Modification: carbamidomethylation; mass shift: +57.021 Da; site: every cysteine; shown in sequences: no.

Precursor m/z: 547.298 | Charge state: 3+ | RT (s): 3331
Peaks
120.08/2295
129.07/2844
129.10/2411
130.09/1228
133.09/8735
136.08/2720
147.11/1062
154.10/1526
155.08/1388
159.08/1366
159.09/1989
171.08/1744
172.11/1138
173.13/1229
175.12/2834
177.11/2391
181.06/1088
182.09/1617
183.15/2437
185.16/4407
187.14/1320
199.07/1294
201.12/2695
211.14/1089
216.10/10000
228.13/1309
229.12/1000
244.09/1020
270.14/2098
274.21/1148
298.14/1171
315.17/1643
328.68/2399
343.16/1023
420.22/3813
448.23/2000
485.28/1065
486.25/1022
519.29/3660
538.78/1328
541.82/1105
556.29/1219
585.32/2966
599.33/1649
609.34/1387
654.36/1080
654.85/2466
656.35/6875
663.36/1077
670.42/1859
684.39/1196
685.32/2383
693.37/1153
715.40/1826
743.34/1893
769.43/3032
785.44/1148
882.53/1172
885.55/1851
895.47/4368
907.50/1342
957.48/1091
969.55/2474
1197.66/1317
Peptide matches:
- TNVQDLSLIHVTSGR 0.99
Elemental formula: C69H118N22O24 | Share of listed intensity explained: 37% | Bonds covered: 11 of 14 | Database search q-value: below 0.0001 | Protein: Transferase hexapeptide repeat family protein (MXAN_3783, Q1D5V8) | Residues: 56-70 | Measured neutral mass: 1638.872 Da | Order not fixed by the main ion series: T1-N2, T12-G14
Ion assignments:
- 175.12: y1
- 199.07: b2-NH3
- 216.10: b2
- 298.14: b3-NH3
- 315.17: b3
- 328.68: y6^2
- 343.16: int VQD
- 420.22: y4
- 485.28: y9^2
- 519.29: y5
- 541.82: y10^2
- 599.33: y11^2
- 654.36: y12-H2O^2
- 654.85: y12-NH3^2
- 656.35: y6
- 663.36: y12^2
- 769.43: y7
- 882.53: y8
- 969.55: y9
- 1197.66: y11

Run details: Taxon: Myxococcus xanthus DK 1622. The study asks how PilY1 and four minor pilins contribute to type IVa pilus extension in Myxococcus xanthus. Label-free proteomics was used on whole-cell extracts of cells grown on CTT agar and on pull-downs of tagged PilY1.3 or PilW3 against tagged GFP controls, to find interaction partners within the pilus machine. Conditions of this sample: strain: DK1622 derivative. Protease used: trypsin. The spectra were recorded on Q Exactive.